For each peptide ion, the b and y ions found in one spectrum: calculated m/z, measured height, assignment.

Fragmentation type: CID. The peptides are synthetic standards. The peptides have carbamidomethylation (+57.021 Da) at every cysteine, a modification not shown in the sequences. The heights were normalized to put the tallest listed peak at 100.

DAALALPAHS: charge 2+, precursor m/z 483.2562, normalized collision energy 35
187.071 = 9 b2; 258.108 = 33 b3; 354.706 = 2 y7(2+);
371.193 = 49 b4; 390.224 = 13 y8(2+); 411.199 = 71 y4;
425.743 = 2 y9(2+); 430.735 = 32 b9(2+); 442.230 = 55 b5;
524.283 = 61 y5; 555.314 = 67 b6; 595.320 = 100 y6;
652.366 = 1 b7; 708.404 = 25 y7; 779.441 = 9 y8;
860.462 = 21 b9

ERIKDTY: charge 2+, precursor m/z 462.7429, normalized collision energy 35
182.081 = 43 y1; 283.129 = 51 y2; 286.151 = 15 b2;
321.682 = 8 b5(2+); 372.206 = 98 b6(2+); 398.156 = 100 y3;
399.235 = 11 b3; 526.251 = 8 y4; 527.330 = 45 b4;
639.335 = 25 y5; 642.357 = 75 b5; 743.405 = 21 b6;
795.436 = 4 y6

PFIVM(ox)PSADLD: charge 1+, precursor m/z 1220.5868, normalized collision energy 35
358.213 = 4 b3; 457.281 = 7 b4; 520.225 = 1 y5;
604.316 = 72 b5; 617.278 = 89 y6; 701.369 = 7 b6;
764.313 = 45 y7; 788.401 = 7 b7; 859.438 = 30 b8;
863.382 = 12 y8; 974.465 = 87 b9; 976.466 = 6 y9;
1087.549 = 100 b10; 1123.534 = 2 y10

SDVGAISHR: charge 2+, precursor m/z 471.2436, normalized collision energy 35
175.119 = 5 y1; 203.066 = 4 b2; 256.651 = 1 y4(2+);
292.169 = 3 y5(2+); 302.135 = 5 b3; 312.178 = 6 y2;
320.680 = 15 y6(2+); 359.156 = 4 b4; 370.214 = 100 y7(2+);
384.188 = 1 b8(2+); 399.210 = 35 y3; 427.728 = 4 y8(2+);
430.193 = 17 b5; 512.294 = 33 y4; 543.277 = 7 b6;
583.331 = 13 y5; 630.309 = 2 b7; 640.353 = 58 y6;
739.421 = 8 y7; 767.368 = 3 b8

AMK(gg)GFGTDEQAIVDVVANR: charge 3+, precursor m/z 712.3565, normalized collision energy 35
289.162 = 11 y2; 325.160 = 1 b5(2+); 360.199 = 28 y3;
386.719 = 3 y7(2+); 443.261 = 6 y8(2+); 445.223 = 9 b3;
459.267 = 42 y4; 461.708 = 2 b8(2+); 478.780 = 2 y9(2+);
502.244 = 3 b4; 526.229 = 3 b9(2+); 542.809 = 4 y10(2+);
558.336 = 22 y5; 590.259 = 11 b10(2+); 607.330 = 8 y11(2+);
625.777 = 40 b11(2+); 649.313 = 10 b5; 664.844 = 8 y12(2+);
673.363 = 100 y6; 682.319 = 72 b12(2+); 715.368 = 2 y13(2+);
731.853 = 18 b13(2+); 743.878 = 3 y14(2+); 772.431 = 86 y7;
789.367 = 42 b14(2+); 807.382 = 9 b7; 817.413 = 3 y15(2+);
838.901 = 26 b15(2+); 845.923 = 9 y16(2+); 885.515 = 23 y8;
888.435 = 17 b16(2+); 922.409 = 5 b8; 923.954 = 12 b17(2+);
956.552 = 11 y9; 966.992 = 7 y17(2+); 980.975 = 4 b18(2+);
1051.451 = 7 b9; 1084.611 = 1 y10; 1179.510 = 6 b10;
1250.547 = 6 b11; 1363.631 = 3 b12

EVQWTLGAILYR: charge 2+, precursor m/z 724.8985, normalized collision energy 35
338.182 = 26 y2; 357.177 = 8 b3; 451.266 = 51 y3;
543.256 = 7 b4; 546.814 = 2 y9(2+); 564.350 = 37 y4;
610.843 = 34 y10(2+); 635.388 = 24 y5; 644.304 = 11 b5;
660.377 = 3 y11(2+); 692.409 = 100 y6; 757.388 = 18 b6;
805.493 = 46 y7; 814.409 = 9 b7; 885.446 = 19 b8;
906.541 = 49 y8; 998.531 = 27 b9; 1092.620 = 36 y9;
1111.615 = 18 b10; 1220.679 = 5 y10; 1274.678 = 6 b11

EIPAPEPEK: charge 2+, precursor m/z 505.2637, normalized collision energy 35
243.134 = 14 b2; 373.208 = 3 y3; 384.200 = 100 y7(2+);
411.224 = 2 b4; 599.304 = 16 y5; 670.341 = 1 y6;
767.393 = 50 y7

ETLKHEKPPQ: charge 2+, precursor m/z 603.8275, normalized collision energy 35
231.098 = 4 b2; 244.129 = 24 y2; 341.182 = 100 y3;
344.182 = 4 b3; 368.193 = 14 y6(2+); 432.240 = 5 y7(2+);
433.740 = 2 b7(2+); 469.277 = 18 y4; 472.277 = 8 b4;
482.267 = 3 b8(2+); 488.782 = 12 y8(2+); 530.793 = 62 b9(2+);
539.306 = 30 y9(2+); 598.320 = 2 y5; 609.336 = 2 b5;
735.378 = 69 y6; 738.378 = 17 b6; 863.473 = 8 y7;
866.473 = 47 b7; 963.526 = 7 b8; 976.557 = 1 y8;
1060.579 = 7 b9

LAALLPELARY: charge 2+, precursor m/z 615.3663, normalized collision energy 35
256.166 = 4 b3; 338.182 = 3 y2; 369.250 = 19 b4;
374.703 = 2 y6(2+); 409.219 = 4 y3; 482.334 = 42 b5;
522.303 = 2 y4; 524.829 = 16 b10(2+); 558.824 = 4 y10(2+);
579.386 = 2 b6; 651.346 = 1 y5; 708.429 = 2 b7;
748.399 = 100 y6; 821.513 = 3 b8; 861.483 = 13 y7;
892.550 = 3 b9; 1048.651 = 2 b10